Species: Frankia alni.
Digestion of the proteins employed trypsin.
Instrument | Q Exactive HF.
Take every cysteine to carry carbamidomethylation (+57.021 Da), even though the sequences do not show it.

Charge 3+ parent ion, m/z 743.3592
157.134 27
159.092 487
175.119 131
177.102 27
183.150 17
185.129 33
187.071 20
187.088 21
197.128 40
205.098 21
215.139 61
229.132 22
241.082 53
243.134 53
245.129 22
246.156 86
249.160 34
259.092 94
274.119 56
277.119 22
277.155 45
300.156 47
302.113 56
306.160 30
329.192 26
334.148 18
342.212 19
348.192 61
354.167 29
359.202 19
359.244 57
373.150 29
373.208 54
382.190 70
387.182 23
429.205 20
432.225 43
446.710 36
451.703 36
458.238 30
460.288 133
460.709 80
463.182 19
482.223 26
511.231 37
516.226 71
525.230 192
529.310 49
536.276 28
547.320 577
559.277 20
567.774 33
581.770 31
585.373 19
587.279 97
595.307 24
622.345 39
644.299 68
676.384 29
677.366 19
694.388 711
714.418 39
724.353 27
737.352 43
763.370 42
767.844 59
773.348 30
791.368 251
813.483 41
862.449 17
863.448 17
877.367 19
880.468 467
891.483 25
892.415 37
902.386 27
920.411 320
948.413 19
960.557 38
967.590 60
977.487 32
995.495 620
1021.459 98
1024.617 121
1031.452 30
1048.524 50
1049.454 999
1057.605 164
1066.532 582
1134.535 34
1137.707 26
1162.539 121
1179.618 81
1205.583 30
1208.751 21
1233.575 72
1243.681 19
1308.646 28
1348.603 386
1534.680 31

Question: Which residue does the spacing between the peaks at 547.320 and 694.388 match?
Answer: For a gap of 147.068, the match is phenylalanine (F), with residue mass 147.068.

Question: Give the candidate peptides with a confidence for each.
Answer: TAREEGFEEIADWFSTLAR
How sure: 0.99

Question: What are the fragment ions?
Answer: internal-IA-CO 157.134, immonium W 159.092, y1 175.119, internal-GF-CO 177.102, internal-IA 185.129, internal-EG 187.071, internal-TL-H2O 197.128, internal-GF 205.098, internal-TL 215.139, y2-NH3 229.132, internal-EE-H2O 241.082, internal-EI 243.134, y2 246.156, internal-EE 259.092, internal-DW-CO 274.119, internal-FE 277.119, internal-IAD 300.156, internal-DW 302.113, b3 329.192, y3-NH3 342.212, y3 359.244, internal-ADW 373.150, internal-STLA 373.208, b7-H2O 2+ 387.182, y7-NH3 2+ 432.225, b8-H2O 2+ 451.703, b4 458.238, y4 460.288, b8 2+ 460.709, internal-EEGF 463.182, b9-H2O 2+ 516.226, b9 2+ 525.230, y5-H2O 529.310, y5 547.320, b10 2+ 581.770, b5 587.279, b6 644.299, y6-H2O 676.384, y6-NH3 677.366, y6 694.388, precursor-H2O 3+ 737.352, a7 763.370, b13 2+ 767.844, b7 791.368, y7-H2O 862.449, y7-NH3 863.448, y7 880.468, a8 892.415, b8 920.411, y8-H2O 977.487, y8 995.495, a9 1021.459, b9-H2O 1031.452, y9-H2O 1048.524, b9 1049.454, y9 1066.532, a10 1134.535, b10 1162.539, y10 1179.618, a11 1205.583, b11 1233.575, b12 1348.603, b13 1534.680

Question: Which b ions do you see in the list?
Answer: b3, b4, b5, b6, b7, b8, b9, b10, b11, b12 and b13.

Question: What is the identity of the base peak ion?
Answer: The signal at m/z 1049.454 is annotated b9: the first 9 residues (TAREEGFEE), charge 1+.